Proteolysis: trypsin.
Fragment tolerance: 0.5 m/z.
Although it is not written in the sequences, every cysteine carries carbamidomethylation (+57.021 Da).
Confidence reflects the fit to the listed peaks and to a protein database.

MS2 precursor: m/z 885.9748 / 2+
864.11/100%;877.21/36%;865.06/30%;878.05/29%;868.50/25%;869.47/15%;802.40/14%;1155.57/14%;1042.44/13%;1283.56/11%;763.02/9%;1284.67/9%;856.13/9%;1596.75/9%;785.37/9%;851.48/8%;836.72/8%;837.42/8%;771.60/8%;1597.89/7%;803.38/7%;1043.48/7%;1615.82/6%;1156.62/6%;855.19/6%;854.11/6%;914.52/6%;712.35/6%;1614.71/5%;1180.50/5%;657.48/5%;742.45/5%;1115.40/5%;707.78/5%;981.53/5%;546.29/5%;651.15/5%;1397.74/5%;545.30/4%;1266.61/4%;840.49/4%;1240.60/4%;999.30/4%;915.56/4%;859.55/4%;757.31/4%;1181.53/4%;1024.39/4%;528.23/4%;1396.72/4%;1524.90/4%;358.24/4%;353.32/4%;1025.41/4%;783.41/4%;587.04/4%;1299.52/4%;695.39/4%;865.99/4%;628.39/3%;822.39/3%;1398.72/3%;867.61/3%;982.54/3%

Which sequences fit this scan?
TQQIQLQEQEITRR 0.99

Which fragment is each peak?
877.21: parent-18(2+)
802.40: y6
1155.57: y9-17
1042.44: y8-17
1283.56: y10-17
1284.67: y10-17 iso1
1596.75: b13
785.37: y6-17
771.60: y12(2+)
1597.89: b13 iso1
803.38: y6 iso1
1043.48: y8-17 iso1
1156.62: y9-17 iso1
914.52: y7-17
712.35: b6
657.48: y5-17
545.30: y4
840.49: b7
915.56: y7-17 iso1
528.23: y4-17
1396.72: y11-17
1524.90: y12-17
358.24: b3
587.04: y9(2+)
695.39: b6-17
822.39: b7-18